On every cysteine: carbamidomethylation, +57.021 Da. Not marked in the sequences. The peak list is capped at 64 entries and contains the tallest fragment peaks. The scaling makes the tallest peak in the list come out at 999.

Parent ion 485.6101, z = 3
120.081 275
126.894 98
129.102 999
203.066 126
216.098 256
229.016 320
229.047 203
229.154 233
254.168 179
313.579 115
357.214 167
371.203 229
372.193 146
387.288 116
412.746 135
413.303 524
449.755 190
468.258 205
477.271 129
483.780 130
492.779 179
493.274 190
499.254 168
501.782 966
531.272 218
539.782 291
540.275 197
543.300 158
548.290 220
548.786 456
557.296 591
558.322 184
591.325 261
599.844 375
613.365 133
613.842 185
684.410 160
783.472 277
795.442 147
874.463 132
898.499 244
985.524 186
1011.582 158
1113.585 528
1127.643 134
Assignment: KIDQKAVDSQILP
Assignment confidence: firm
Mods: none
Theoretical neutral mass: 1453.8140 Da
Backbone bonds with an ion: 8 of 12
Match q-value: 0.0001
Residues the ladder does not order: K1-D3, Q4-K5, L12-P13
Peaks accounted for:
229.154 y2
357.214 b3
449.755 b8++
477.271 y9-NH3++
493.274 b9++
548.290 b10-H2O++
548.786 b10-NH3++
557.296 b10++
613.365 b5
613.842 b11++
684.410 b6
783.472 b7
898.499 b8
985.524 b9
1113.585 b10

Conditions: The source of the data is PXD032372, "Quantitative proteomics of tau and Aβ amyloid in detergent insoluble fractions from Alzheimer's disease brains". Species of origin: Homo sapiens. The sample: material: frontal cortex; clinical group: Alzheimer's disease. Enzyme: Lys-N. Instrument: Orbitrap Eclipse (fragmentation by HCD).